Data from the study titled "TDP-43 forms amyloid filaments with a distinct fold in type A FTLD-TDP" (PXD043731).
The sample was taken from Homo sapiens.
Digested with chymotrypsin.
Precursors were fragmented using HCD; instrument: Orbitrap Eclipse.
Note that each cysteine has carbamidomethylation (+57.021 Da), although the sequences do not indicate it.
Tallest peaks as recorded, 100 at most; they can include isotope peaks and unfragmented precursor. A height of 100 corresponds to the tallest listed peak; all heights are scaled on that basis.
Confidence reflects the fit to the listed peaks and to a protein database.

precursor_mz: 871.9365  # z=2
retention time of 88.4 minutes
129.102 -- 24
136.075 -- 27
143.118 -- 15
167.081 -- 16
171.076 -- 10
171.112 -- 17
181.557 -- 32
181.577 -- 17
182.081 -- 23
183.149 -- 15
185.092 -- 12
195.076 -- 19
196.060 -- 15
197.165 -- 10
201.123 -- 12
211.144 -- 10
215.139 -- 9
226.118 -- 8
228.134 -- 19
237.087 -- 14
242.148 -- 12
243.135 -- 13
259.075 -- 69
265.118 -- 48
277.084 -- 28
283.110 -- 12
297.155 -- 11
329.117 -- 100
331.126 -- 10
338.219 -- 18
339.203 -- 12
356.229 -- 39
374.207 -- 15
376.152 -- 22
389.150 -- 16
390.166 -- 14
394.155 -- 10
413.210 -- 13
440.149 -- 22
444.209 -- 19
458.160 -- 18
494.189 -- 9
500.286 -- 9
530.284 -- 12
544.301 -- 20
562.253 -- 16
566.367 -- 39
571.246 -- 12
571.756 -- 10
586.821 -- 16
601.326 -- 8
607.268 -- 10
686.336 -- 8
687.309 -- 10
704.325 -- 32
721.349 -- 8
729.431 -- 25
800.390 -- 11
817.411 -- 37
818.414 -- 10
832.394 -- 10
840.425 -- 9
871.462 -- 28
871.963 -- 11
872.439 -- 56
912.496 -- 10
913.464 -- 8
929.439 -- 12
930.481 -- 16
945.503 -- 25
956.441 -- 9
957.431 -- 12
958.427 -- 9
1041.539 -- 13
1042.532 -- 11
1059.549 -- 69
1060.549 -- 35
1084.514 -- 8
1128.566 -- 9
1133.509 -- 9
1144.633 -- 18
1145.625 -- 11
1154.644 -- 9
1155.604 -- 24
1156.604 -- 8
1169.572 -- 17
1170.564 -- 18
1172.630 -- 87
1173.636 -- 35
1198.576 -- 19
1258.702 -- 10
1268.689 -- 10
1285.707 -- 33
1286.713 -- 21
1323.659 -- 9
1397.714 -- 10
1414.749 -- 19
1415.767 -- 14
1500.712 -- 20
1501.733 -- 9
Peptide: KNLPIYSENIIEM(+15.99)Y
Confidence in the match: high, 99%
Also possible: n/a
Elemental formula: C79H123N17O25S | Calculated mass: 1741.8597 Da | Share of listed intensity explained: 47% | Bond coverage: 9 of 13 | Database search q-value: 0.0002 | Source protein: Myosin-10 (MYH10, P35580) | Organism: Homo sapiens | Residues the ladder does not order: K1-L3, P4-I5, S7-E8
Assigned peaks:
imm Y: 136.08
y1: 182.08
b2-NH3: 226.12
y2-CH4SO: 265.12
y2: 329.12
internal-SEN: 331.13
b3-H2O: 338.22
b3-NH3: 339.20
b3: 356.23
internal-PIY: 374.21
y3-H2O: 440.15
internal-SENI: 444.21
y3: 458.16
internal-YSEN: 494.19
b5: 566.37
y4: 571.25
b10++: 586.82
internal-PIYSEN: 704.33
b6: 729.43
b8: 945.50
b9-H2O: 1041.54
b9: 1059.55
b9 iso1: 1060.55
a10: 1144.63
b10-NH3: 1155.60
b10-NH3 iso1: 1156.60
b10: 1172.63
b10 iso1: 1173.64
b11-NH3: 1268.69
b11: 1285.71
b11 iso1: 1286.71
b12: 1414.75